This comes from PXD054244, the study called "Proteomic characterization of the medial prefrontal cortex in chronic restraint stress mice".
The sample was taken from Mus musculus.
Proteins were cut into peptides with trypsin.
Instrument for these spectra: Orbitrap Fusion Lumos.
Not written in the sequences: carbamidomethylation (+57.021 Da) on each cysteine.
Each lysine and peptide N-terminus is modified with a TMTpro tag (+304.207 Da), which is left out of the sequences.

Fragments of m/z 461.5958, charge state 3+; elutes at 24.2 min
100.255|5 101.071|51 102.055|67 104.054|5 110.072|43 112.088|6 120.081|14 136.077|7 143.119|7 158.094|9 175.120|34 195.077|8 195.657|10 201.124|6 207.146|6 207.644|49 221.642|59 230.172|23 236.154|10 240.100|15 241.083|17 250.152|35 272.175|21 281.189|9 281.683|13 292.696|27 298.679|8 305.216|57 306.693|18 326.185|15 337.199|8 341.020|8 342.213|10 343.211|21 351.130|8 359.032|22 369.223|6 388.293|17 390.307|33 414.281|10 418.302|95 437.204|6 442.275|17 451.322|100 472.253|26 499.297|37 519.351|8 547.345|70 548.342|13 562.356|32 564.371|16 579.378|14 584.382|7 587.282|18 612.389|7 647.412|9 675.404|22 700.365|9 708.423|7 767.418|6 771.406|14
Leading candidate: HGLALDEPAR
Reliability: almost certain
Matched intensity: 39% | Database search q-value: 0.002 | Protein match: Isoform 1 of Muscular LMNA-interacting protein (Mlip, Q5FW52-1) | Location: 152-161
Ion assignments:
  102.055 imm E
  110.072 imm H
  112.088 imm R-NH3
  158.094 y1-NH3
  175.120 y1
  221.642 b1++
  250.152 b2++
  305.216 intact tag
  306.693 b3++
  326.185 y3-NH3
  342.213 b4++
  343.211 y3
  414.281 a1
  442.275 b1
  472.253 y4
  499.297 b2
  584.382 a3
  587.282 y5
  700.365 y6
  771.406 y7